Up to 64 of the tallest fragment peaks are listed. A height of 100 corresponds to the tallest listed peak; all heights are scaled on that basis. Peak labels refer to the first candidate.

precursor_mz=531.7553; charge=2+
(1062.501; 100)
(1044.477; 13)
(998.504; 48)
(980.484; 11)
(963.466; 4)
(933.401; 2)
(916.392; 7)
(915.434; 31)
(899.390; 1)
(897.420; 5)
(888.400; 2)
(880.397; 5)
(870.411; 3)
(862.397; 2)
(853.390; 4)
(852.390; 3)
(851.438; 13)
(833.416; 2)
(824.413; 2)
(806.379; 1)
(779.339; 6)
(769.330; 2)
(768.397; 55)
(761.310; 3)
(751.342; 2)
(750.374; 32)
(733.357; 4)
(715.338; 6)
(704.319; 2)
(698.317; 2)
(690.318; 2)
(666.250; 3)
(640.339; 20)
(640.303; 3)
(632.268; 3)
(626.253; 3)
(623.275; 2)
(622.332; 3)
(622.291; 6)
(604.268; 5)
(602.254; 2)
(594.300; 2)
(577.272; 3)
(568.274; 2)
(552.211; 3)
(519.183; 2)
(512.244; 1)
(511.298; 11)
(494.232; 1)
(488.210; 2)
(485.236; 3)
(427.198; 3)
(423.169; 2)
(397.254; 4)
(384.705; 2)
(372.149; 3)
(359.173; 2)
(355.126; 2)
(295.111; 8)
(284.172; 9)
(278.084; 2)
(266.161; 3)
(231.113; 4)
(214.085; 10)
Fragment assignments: y2 = 284.172, y3 = 397.254, y4 = 511.298, y5 = 640.339, y6 = 768.397, y6^2+ = 384.705, y7 = 915.434, b2 = 295.111, b3 = 423.169, b4 = 552.211, b5 = 666.250, b6 = 779.339, b7 = 916.392, y2-H2O = 266.161, y5-H2O = 622.332, y7-CH4SO = 851.438, y7-H2O = 897.420, b2-CH4SO = 231.113, b3-CH4SO = 359.173, b4-CH4SO = 488.210, b5-CH4SO = 602.254, b6-CH4SO = 715.338, a6 = 751.342, a7 = 888.400, p = 1062.501, int(QEN) = 372.149, int(QENL) = 485.236, int(ENLH) = 494.232, int(M[+15.9949]QEN) = 519.183
Proposed peptide: FM[+15.9949]QENLHK - almost certain
PTMs: oxidation on M2 | Precursor error: -0.3 ppm | Explained intensity: 62% | Backbone bonds with an ion: 7 of 7 | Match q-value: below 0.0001 | Protein's organism: Saccharomyces cerevisiae | Measured neutral mass: 1061.496 Da

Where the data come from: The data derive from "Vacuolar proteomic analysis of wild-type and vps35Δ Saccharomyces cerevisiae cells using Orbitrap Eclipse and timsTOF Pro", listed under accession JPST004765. The biological source of the sample is Saccharomyces cerevisiae. Experimental condition: strain: BY4741; material: isolated vacuoles; genotype: wild type; time: stationary phase. The protease used was trypsin.